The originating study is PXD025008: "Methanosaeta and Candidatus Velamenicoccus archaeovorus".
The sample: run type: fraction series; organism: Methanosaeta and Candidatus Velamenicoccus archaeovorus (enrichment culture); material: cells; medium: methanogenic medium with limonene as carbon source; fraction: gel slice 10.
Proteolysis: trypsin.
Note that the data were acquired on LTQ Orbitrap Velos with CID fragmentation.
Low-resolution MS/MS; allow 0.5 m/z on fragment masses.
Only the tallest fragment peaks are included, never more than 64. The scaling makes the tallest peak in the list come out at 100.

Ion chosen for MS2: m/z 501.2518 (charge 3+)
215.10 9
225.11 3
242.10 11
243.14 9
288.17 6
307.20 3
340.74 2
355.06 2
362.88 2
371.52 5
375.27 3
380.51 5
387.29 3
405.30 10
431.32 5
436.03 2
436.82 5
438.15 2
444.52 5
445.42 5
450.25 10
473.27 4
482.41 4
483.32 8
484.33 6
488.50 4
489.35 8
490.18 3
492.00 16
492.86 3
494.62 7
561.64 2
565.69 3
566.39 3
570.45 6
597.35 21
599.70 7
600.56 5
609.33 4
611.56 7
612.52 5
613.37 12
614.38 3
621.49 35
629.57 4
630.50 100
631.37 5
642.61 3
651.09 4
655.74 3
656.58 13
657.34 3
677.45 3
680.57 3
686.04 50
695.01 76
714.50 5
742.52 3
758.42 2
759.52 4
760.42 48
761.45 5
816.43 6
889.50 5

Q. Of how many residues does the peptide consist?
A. The peptide has 12 residues.

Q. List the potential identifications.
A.
1. IEEKIEFYSSEK (confident, 98%)

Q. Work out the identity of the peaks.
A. [(215.10, "a2"), (225.11, "b2-18"), (450.25, "y4"), (483.32, "b4-17"), (613.37, "b5 or y5"), (621.49, "y10-18(2+)"), (630.50, "y10(2+)"), (686.04, "y11-18(2+)"), (695.01, "y11(2+)"), (742.52, "b6"), (760.42, "y6"), (761.45, "y6 iso1")]

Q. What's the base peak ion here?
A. At m/z 630.50: y10(2+), corresponding to the last 10 residues (EKIEFYSSEK), charge 2+.